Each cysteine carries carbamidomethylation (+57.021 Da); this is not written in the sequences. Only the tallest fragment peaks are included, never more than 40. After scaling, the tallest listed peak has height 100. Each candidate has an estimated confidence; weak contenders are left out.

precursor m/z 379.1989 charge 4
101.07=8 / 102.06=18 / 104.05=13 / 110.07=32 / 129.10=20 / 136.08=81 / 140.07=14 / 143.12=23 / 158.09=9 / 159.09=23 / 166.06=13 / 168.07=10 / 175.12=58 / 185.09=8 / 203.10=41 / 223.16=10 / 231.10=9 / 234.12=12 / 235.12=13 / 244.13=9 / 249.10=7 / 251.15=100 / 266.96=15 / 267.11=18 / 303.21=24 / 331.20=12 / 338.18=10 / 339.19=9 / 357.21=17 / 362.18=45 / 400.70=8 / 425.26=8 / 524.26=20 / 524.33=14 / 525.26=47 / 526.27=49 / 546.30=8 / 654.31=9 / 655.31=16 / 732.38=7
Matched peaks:
m/z 101.07: imm Q
m/z 102.06: imm E
m/z 158.09: y1-17
m/z 159.09: imm W
m/z 175.12: y1
m/z 244.13: b2
m/z 303.21: y2
m/z 357.21: b3
m/z 546.30: y4
m/z 732.38: y5
First choice: DKIPAEQWQDKR
Posterior probability: 99%
Precursor mass error: -1.3 ppm

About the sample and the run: Cleavage enzyme: trypsin. Fragmentation by HCD; spectra measured on Q Exactive HF.